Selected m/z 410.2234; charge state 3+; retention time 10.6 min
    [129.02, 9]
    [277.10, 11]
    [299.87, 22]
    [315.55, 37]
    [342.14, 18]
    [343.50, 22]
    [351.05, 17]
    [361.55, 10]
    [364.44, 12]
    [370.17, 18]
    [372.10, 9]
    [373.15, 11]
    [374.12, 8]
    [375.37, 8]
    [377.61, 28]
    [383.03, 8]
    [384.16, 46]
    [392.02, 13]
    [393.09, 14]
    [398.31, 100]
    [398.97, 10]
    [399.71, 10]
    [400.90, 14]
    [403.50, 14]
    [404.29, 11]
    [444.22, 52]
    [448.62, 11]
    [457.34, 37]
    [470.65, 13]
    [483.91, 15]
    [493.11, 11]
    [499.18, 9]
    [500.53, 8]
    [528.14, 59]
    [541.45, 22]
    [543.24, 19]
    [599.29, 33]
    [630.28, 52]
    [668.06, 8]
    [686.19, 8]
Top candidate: KAAADAASVEAPK
Match confidence: high, 99%
Close rivals: none
Elemental formula: C52H89N15O19
Matched intensity: 48%
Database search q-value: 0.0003
Protein's organism: Akkermansia muciniphila
Neutral mass: 1227.648 Da
Order taken from the database: K1-A4, E10-A11, P12-K13
Peak assignments:
- y1-H2O, 129.02
- y6++, 315.55
- b4, 342.14
- y7++, 351.05
- b9-H2O++, 384.16
- b9++, 393.09
- y4, 444.22
- b5, 457.34
- b11++, 493.11
- b6, 528.14
- y5, 543.24
- b7, 599.29
- y6, 630.28

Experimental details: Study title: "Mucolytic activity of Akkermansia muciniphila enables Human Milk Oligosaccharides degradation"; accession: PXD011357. The sample originates from Akkermansia muciniphila ATCC BAA-835. The study asks whether Akkermansia muciniphila can grow on human milk and degrade human milk oligosaccharides using its mucin-degrading enzymes. Label-free proteomics compared cells grown in basal medium with purified mucin (15 h) against cells grown with 10% human milk (48 h), with 4 biological replicates each and each gel lane cut into three slices. Cell pellets lysed in SDS/DTT buffer by sonication; 40 µg protein run on a Bis-Tris gel, each lane cut into 3 slices, in-gel trypsin digestion; nLC-MS/MS on LTQ-Orbitrap XL, MaxQuant label-free quantification. Conditions of this sample: strain: Muc T (ATCC BAA-835); material: cells; genotype: wild type; medium: basal medium with 0.5% purified mucin; time: 15 h. Digestion: trypsin. Tandem mass spectra were obtained by CID. Fragment tolerance: 0.5 m/z.